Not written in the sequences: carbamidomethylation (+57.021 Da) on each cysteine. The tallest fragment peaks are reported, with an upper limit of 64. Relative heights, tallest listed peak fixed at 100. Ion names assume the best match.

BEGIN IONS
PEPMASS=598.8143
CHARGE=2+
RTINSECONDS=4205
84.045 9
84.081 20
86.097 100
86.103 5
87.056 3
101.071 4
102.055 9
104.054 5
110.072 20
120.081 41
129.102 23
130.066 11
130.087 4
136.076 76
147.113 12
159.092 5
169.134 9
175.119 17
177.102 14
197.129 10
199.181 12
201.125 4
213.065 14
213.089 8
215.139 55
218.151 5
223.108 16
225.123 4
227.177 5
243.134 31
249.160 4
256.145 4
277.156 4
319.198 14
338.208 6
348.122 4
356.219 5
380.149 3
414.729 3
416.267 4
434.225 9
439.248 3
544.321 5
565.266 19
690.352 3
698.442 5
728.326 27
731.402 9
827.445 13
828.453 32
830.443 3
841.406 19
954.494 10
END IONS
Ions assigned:
86.097 → Imm-L/I
136.076 → Imm-Y
215.139 → a2
243.134 → b2
728.326 → y6
129.102 → y1-H2O
84.081 → Imm-K-NH3
841.406 → y7
565.266 → y5
319.198 → y3
199.181 → int(LL-CO)
147.113 → y1
954.494 → y8
102.055 → a1
434.225 → y4
84.045 → Imm-E-H2O
338.208 → b3-H2O
227.177 → int(LL)
218.151 → y2
104.054 → Imm-M
356.219 → b3
348.122 → int(MDT)
130.087 → y1-NH3
249.160 → int(LY-CO)
201.125 → y2-NH3
277.156 → int(LY)
225.123 → b2-H2O
Candidates: {"ELLLYMDTAK": "very strong, 99%"}
Modified residues: none
Theoretical neutral mass: 1195.6159 Da
Error: -1.5 ppm
Share of listed intensity explained: 65%
Cleavages seen: 8 of 9
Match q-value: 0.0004
From protein: Uncharacterized protein (DPMN_117771, A0A9D4JPL9)
Protein positions: 730-739
Measured neutral mass: 1195.614 Da

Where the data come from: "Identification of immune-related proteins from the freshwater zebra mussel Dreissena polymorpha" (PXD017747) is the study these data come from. Taxon: Dreissena polymorpha. Digestion enzyme: trypsin. Instrument of acquisition: Q Exactive HF.